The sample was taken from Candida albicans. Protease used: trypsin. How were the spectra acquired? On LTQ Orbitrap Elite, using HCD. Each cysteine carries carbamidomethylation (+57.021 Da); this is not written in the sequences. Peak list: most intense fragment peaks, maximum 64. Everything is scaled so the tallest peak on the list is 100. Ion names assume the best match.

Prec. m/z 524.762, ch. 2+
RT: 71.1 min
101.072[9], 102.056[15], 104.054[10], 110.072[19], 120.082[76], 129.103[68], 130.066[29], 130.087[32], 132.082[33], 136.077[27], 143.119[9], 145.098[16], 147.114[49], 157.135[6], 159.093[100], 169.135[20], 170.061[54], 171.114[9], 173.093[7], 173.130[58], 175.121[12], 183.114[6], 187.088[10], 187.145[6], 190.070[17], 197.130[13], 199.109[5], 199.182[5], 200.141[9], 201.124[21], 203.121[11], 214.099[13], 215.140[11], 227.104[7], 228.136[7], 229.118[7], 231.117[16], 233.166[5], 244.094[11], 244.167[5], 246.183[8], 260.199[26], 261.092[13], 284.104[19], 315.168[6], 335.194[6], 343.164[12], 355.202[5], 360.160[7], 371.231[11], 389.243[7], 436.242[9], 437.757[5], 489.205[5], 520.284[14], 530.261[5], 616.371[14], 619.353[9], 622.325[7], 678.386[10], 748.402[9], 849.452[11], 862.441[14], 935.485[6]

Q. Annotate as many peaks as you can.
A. 147.11 -> y1 +K; 260.20 -> y2 +I; 389.24 -> y3 +E; 520.28 -> y4 +M; 619.35 -> y5 +V; 748.40 -> y6 +E; 862.44 -> y7 +N; 129.10 -> y1-H2O; 130.09 -> y1-NH3; 371.23 -> y3-H2O; 284.10 -> b2-NH3; 343.16 -> internal NEV; 360.16 -> internal EVM; 489.21 -> internal EVME; 102.06 -> imm E; 104.05 -> imm M; 159.09 -> imm W

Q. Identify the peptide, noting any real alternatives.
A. WNEVMEIK [0.99]
Apparently also in the isolation window: SINLWTSTK (2+), giving 201.12 -> b2; 315.17 -> b3; 335.19 -> y3; 436.24 -> y4; 622.33 -> y5; 849.45 -> y7